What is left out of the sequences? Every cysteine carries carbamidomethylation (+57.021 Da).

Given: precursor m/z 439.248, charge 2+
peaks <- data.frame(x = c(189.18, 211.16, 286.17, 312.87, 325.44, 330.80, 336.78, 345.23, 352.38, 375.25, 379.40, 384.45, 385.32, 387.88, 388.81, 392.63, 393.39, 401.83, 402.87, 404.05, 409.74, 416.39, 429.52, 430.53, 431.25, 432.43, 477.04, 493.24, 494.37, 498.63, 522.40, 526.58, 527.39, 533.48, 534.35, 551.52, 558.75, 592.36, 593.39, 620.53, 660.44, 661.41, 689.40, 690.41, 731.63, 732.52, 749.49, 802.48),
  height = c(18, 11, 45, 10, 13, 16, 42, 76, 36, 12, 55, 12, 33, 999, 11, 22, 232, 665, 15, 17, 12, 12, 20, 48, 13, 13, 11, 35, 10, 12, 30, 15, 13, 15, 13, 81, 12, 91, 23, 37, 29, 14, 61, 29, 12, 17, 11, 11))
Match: AGNIHVPIG
Estimated confidence: 99%
Explained intensity: 36%
Backbone bonds with an ion: 5 of 8
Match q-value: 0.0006
Protein match: Large ribosomal subunit protein uL1 (rplA, Q06797)
Taxon: Bacillus subtilis
Observed mass: 876.481 Da
Cleavage: one end was not made by the enzyme
What each peak is:
- 286.17: y3+
- 345.23: b7++
- 385.32: y4+
- 401.83: b8++
- 493.24: b5+
- 494.37: b5+ M+1
- 522.40: y5+
- 592.36: b6+
- 593.39: b6+ M+1
- 689.40: b7+
- 690.41: b7+ M+1

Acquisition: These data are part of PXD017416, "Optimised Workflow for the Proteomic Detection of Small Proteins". The specimen is from Bacillus subtilis subsp. subtilis str. 168. Experimental condition: strain: 168 trp+; material: cells (intracellular proteins); extract: Lys-C digest; method: LTQ Orbitrap Elite, CID. Dissociation method: CID. Low-resolution MS/MS; allow 0.5 m/z on fragment masses.